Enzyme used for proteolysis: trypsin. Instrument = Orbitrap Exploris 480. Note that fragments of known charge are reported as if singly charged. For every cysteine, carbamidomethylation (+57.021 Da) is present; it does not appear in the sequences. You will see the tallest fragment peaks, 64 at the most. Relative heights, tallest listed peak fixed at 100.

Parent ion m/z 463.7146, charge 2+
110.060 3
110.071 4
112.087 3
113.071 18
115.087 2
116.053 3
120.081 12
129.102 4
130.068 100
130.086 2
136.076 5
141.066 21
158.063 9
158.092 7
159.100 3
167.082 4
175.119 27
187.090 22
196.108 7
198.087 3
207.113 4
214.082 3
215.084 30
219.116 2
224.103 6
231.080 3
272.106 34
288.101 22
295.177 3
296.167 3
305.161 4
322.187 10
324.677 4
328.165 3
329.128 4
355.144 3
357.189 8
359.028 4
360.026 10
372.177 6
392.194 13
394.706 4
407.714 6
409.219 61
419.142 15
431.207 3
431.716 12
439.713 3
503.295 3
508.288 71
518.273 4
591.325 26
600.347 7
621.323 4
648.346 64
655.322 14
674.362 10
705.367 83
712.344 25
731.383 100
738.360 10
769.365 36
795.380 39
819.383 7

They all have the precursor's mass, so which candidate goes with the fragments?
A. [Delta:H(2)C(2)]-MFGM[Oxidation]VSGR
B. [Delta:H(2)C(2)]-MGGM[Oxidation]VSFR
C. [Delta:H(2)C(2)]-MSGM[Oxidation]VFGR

Candidate B.

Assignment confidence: 90%
Fragment matches:
- immonium R-NH3, 112.087
- immonium F, 120.081
- a1, 130.068
- b1, 158.063
- y1-NH3, 158.092
- y1, 175.119
- a2, 187.090
- b2, 215.084
- b3, 272.106
- y5-CH4SO++, 296.167
- y2-NH3, 305.161
- y2, 322.187
- y5++, 328.165
- b4-CH4SO, 355.144
- y3-NH3, 392.194
- y3, 409.219
- b4, 419.142
- p-CH4SO++, 431.716
- y4, 508.288
- y5-CH4SO, 591.325
- y6-CH4SO, 648.346
- y5, 655.322
- y7-CH4SO, 705.367
- y6, 712.344
- y7, 769.365